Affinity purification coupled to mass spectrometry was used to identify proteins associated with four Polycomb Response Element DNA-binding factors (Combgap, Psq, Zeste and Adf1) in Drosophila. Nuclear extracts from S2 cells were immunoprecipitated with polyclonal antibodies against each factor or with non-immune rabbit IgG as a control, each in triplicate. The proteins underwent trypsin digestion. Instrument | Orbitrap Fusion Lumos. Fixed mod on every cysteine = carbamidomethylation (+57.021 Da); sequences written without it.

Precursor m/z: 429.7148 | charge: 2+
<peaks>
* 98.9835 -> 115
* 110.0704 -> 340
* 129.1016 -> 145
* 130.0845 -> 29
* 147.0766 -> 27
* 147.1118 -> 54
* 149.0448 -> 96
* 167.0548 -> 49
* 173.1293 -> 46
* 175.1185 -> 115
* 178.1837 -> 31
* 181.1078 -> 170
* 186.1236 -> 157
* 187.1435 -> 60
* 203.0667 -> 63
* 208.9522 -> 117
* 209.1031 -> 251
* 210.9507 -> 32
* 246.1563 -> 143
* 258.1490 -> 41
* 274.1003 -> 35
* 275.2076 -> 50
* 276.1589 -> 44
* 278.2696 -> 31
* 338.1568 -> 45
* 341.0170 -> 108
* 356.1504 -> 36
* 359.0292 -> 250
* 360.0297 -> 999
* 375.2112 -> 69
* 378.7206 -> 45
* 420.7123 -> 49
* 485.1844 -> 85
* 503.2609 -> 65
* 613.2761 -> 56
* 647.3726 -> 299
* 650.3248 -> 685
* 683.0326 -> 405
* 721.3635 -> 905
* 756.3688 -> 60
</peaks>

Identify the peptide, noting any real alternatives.
HAFQEAR (confidence 98%)

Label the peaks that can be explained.
175.1185	y(1)
246.1563	y(2)
503.2609	y(4)
650.3248	y(5)
721.3635	y(6)
209.1031	b(2)
613.2761	b(5)
338.1568	b(3)-H2O
181.1078	a(2)
420.7123	parent-H2O^2
110.0704	H immonium

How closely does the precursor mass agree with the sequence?
Using the theoretical m/z of 429.7145, one obtains an error of +0.8 ppm.

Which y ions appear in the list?
y1, y2, y4, y5 and y6.

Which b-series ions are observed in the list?
b2 and b5.

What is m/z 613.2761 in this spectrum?
m/z 613.2761 is due to b(5), that is, the first 5 residues (HAFQE), charge 1+.